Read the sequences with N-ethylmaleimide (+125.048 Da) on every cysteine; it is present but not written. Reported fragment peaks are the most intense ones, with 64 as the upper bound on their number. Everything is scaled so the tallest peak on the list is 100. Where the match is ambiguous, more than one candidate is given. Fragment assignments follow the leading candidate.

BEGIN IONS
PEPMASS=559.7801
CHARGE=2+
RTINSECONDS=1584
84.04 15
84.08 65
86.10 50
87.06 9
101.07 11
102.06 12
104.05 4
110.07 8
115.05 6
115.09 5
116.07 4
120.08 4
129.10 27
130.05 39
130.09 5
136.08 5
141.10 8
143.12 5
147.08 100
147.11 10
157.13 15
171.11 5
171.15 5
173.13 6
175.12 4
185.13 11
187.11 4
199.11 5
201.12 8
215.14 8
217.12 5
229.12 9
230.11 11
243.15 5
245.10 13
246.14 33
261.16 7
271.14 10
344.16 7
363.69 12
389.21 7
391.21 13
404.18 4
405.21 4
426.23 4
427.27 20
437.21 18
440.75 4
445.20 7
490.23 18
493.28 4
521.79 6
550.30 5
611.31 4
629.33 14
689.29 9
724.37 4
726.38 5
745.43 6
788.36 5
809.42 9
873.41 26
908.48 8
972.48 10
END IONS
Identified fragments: 147.08: y(1)+ +Q, 246.14: y(2)+ +V, 490.23: y(4)+ +PM[Oxidation], 185.13: b(2)+ +LA, 427.27: b(3)+ +K[GG], 629.33: b(5)+ +SD, 726.38: b(6)+ +P, 363.69: b(6)++, 873.41: b(7)+ +M[Oxidation], 437.21: b(7)++, 972.48: b(8)+ +V, 130.05: y(1)-NH3+, 229.12: y(2)-NH3+, 426.23: y(4)-CH4SO+, 611.31: b(5)-H2O+, 809.42: b(7)-CH4SO+, 908.48: b(8)-CH4SO+, 157.13: a(2)+, 245.10: internal-PM[Oxidation], 344.16: internal-PM[Oxidation]V, 445.20: internal-K[GG]SD, 84.04: imm(Q-NH3), 86.10: imm(L/I), 101.07: imm(Q), 104.05: imm(M)
Best hit: LAK[GG]SDPM[Oxidation]VQ
Probability: 0.98
PTMs: a diglycine remnant of ubiquitin on K3 and oxidation on M7 | Calculated mass: 1117.5438 Da | Mass error: +1.7 ppm | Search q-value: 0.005 | Species: Caenorhabditis elegans | Measured neutral mass: 1117.546 Da | Cleavage: one end was not made by the enzyme

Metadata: The protein sample was treated with trypsin for digestion. For these measurements the instrument was Q Exactive HF and fragmentation was done by HCD.